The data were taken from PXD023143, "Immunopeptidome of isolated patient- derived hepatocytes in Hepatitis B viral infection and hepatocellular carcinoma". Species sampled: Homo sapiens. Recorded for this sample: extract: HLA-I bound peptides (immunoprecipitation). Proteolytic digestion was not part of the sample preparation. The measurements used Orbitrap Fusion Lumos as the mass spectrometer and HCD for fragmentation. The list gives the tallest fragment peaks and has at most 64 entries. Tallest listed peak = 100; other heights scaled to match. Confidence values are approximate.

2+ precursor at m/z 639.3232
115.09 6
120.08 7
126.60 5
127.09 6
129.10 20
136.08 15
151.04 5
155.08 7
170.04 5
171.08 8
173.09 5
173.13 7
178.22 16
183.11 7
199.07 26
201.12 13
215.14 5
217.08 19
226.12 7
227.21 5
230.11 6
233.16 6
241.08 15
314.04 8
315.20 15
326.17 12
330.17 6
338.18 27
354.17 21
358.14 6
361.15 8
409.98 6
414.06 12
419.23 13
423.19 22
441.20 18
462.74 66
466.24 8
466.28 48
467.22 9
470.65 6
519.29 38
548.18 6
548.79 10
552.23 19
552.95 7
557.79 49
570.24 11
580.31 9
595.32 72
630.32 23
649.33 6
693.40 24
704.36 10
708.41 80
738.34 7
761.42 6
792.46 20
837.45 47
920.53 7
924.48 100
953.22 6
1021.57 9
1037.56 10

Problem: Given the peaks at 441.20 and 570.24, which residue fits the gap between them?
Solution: Taking the difference yields 129.04, in agreement with glutamate (E), residue mass 129.04.

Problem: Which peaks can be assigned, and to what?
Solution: 338.18 (y2+), 466.28 (y3+), 595.32 (y4+), 708.41 (y5+), 837.45 (y6+), 419.23 (y6++), 924.48 (y7+), 462.74 (y7++), 1037.56 (y8+), 519.29 (y8++), 241.08 (b2+), 354.17 (b3+), 441.20 (b4+), 570.24 (b5+), 548.79 (b9++), 423.19 (b4-H2O+), 552.23 (b5-H2O+), 326.17 (a3+), 630.32 (prec-H2O++), 173.13 (IS-CO internal), 183.11 (IS-H2O internal), 199.07 (SE-H2O internal), 201.12 (IS internal), 217.08 (SE internal), 330.17 (EIS internal), 136.08 (imm(Y))

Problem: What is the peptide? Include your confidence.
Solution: (pyro)-QEISEIEKRY
Confidence: very high

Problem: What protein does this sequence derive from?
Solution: E3 ubiquitin-protein ligase DTX3L (DTX3L, Q8TDB6), residues 394 to 403.